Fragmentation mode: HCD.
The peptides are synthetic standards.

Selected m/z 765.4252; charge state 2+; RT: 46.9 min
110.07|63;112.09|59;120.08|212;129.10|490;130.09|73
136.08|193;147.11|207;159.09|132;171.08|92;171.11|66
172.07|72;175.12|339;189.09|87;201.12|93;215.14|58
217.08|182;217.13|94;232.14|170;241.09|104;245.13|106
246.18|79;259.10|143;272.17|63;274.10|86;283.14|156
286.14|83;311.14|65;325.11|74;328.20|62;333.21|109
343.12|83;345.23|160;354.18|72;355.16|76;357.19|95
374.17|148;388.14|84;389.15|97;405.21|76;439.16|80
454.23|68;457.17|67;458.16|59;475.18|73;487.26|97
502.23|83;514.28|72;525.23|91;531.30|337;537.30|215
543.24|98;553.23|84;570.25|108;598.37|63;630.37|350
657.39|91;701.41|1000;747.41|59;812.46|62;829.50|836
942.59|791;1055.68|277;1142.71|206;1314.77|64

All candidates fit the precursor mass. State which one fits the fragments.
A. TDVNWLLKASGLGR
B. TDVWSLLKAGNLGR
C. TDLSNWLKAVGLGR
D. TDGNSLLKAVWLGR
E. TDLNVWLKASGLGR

D, that is, TDGNSLLKAVWLGR. b and y ions matched to peaks: 5 for A, 6 for B, 5 for C, 15 for D and 5 for E.

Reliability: confident
Fragment assignments:
mz,ion
175.12,y1
232.14,y2
345.23,y3
531.30,y4
630.37,y5
701.41,y6
829.50,y7
942.59,y8
1055.68,y9
1142.71,y10
657.39,y12(2+)
217.08,b2
274.10,b3
388.14,b4
475.18,b5
328.20,y3-NH3
514.28,y4-NH3
457.17,b5-H2O
458.16,b5-NH3
570.25,b6-H2O
189.09,a2
171.11,internal AV
172.07,internal GN
201.12,internal SL
241.09,internal GNS-H2O
259.10,internal GNS
357.19,internal AVW
112.09,imm R-NH3
159.09,imm W